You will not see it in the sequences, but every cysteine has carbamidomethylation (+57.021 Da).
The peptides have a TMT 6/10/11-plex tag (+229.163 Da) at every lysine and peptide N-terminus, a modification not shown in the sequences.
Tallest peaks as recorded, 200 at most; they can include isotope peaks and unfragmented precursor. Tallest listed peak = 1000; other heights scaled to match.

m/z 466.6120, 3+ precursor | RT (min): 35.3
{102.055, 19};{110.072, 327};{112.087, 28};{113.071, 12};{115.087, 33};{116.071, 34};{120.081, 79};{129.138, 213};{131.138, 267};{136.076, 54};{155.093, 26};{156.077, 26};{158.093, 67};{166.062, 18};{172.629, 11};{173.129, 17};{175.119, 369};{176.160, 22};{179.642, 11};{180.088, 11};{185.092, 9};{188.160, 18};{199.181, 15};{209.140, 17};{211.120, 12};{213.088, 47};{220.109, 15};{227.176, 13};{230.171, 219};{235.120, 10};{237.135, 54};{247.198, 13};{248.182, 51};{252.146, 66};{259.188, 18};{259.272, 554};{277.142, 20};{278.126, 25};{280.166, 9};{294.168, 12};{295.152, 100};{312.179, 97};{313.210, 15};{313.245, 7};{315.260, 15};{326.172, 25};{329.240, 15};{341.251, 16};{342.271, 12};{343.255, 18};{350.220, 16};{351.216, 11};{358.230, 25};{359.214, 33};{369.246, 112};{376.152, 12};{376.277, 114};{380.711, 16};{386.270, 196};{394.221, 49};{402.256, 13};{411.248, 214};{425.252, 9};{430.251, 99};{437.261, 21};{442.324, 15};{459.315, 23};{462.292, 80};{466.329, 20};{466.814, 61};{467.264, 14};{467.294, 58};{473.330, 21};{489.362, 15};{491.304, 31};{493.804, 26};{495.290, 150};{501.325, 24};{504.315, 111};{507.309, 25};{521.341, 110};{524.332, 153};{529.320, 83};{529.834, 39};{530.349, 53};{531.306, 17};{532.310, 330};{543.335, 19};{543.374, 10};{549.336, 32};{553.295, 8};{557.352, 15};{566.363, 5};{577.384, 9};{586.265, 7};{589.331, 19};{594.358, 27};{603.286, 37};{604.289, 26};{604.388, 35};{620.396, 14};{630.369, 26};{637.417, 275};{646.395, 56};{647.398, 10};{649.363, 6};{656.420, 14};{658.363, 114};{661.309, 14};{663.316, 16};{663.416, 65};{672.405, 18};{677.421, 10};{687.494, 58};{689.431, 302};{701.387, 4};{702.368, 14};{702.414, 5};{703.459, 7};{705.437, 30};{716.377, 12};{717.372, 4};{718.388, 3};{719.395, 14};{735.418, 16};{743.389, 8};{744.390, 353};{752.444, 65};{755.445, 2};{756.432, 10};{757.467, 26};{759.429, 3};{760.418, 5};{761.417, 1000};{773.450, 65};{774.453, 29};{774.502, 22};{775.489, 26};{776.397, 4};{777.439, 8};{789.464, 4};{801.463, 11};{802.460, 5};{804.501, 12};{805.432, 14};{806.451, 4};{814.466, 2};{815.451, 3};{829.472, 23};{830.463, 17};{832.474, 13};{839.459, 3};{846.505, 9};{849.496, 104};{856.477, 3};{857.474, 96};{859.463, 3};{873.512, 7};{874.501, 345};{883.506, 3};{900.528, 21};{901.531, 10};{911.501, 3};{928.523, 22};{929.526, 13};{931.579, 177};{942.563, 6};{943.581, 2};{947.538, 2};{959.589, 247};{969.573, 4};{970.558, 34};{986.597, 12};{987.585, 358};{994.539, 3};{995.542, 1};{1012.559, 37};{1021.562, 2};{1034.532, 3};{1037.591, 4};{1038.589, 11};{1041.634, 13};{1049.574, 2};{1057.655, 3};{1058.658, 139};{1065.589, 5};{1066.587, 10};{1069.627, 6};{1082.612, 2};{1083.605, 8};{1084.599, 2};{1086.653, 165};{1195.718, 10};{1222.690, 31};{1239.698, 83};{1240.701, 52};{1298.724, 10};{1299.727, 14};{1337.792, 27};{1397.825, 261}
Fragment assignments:
y_1 +R 175.119
y_2 +H 312.179
y_3 +V 411.248
y_4 +I 524.332
y_5 +L 637.417
y_6 +D 752.444
y_7 +P 849.496
y_7^2+ 425.252
y_8 +Y 1012.559
b_1 +R 386.270
b_2 +Y 549.336
b_3 +P 646.395
b_4 +D 761.417
b_5 +L 874.501
b_6 +I 987.585
b_7 +V 1086.653
y_1-NH3 158.093
y_2-H2O 294.168
y_2-NH3 295.152
y_3-NH3 394.221
y_4-NH3 507.309
y_5-NH3 620.396
y_6-NH3 735.418
y_7-NH3 832.474
b_2-NH3 532.310
b_4-NH3 744.390
b_5-NH3 857.474
b_6-H2O 969.573
b_6-NH3 970.558
b_7-NH3 1069.627
a_2 521.341
a_5 846.505
a_6 959.589
a_7 1058.658
precursor 1397.825
int PD-CO 185.092
int LI-CO 199.181
int VH-CO 209.140
int PD 213.088
int LI 227.176
int VH 237.135
int PDL 326.172
int IVH 350.220
int YPD 376.152
H immonium 110.072
R-NH3 immonium 112.087
Y immonium 136.076
cleaved tag 230.171
tag reporter 129.138
tag reporter 131.138
b_3 M+1 647.398
Candidate sequences:
- RYPDLIVHR [99%]
Mods: only the fixed ones; Error: -0.0 ppm; Explained intensity: 61%; Backbone bonds with an ion: 8 of 8; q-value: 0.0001; Source protein: Ribonuclease R (rnr, O32231); Protein positions: 562-570; Protein's organism: Bacillus subtilis

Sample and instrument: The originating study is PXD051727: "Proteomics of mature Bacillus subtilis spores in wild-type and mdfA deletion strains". The sample derives from Bacillus subtilis PY79. The sample: strain: PY79; material: mature spores; extract: high pH reversed-phase peptide fraction; fraction: 4. The sample was digested using trypsin. MS used: Orbitrap Fusion.